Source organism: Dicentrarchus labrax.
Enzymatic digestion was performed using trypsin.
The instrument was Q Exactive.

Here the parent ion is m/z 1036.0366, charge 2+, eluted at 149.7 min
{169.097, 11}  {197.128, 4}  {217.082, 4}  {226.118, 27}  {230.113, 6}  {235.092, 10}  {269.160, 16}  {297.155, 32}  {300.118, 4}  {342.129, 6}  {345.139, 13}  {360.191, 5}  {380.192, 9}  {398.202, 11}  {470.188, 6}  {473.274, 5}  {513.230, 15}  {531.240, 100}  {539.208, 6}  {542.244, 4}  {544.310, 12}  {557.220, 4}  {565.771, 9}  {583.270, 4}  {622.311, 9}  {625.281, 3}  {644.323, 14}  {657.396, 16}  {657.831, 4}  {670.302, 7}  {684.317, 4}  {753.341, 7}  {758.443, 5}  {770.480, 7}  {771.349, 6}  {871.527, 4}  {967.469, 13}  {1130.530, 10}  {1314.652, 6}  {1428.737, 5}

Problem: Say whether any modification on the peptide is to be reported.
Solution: No, there is none to report.

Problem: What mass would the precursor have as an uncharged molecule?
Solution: 2070.059 Da, i.e. (m/z − 1.00728) × 2.

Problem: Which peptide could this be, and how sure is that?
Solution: SPDEGAITPVYLALLPAGATD
How sure: confident

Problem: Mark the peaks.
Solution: int. PA = 169.097; int. PV = 197.128; y2-H2O = 217.082; int. PAG = 226.118; int. GAT = 230.113; y2 = 235.092; int. PAGA = 297.155; b3 = 300.118; int. PDE = 342.129; y4-H2O = 345.139; int. PVY = 360.191; int. PAGAT = 398.202; int. PDEGA = 470.188; int. PVYL = 473.274; y6-H2O = 513.230; y6 = 531.240; b6-H2O = 539.208; int. PVYLA = 544.310; b6 = 557.220; int. PDEGAI = 583.270; y7 = 644.323; int. PVYLAL = 657.396; b7 = 670.302; b8-H2O = 753.341; b8 = 771.349; b10 = 967.469; b11 = 1130.530; b13 = 1314.652

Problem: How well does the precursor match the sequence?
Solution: From the calculated m/z, 1036.0333, an error of +3.2 ppm follows.

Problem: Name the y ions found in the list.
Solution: y2, y6 and y7.

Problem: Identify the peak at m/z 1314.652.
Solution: The annotation at m/z 1314.652 is b13, which stands for the first 13 residues (SPDEGAITPVYLA), charge 1+.

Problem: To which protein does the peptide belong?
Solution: carbonyl reductase (NADPH) (cbr1, A0A1L2DSA5), residues 241 to 261.